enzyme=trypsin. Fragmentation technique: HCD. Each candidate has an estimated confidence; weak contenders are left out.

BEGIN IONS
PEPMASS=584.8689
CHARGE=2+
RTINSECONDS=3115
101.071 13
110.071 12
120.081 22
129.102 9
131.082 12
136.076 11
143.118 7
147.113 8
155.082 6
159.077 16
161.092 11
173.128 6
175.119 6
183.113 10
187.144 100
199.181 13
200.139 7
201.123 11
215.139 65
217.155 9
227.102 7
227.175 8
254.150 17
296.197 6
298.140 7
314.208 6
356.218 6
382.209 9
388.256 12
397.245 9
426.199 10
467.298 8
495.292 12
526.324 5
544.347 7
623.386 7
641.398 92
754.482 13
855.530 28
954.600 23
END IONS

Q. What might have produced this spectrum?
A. TLVTLPGVGALK (0.99)

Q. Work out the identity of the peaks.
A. a2 187.144, y7 641.398, b2 215.139, y9 855.530, y10 954.600, internal PGV 254.150, y8 754.482, internal PGVGAL 495.292, y4 388.256, internal VT 201.123, internal VT-H2O 183.113, b4-H2O 397.245, internal PGVGA 382.209, y1-H2O 129.102, y1 147.113, y6 544.347, internal VT-CO 173.128, b3 314.208, b3-H2O 296.197, internal PG 155.082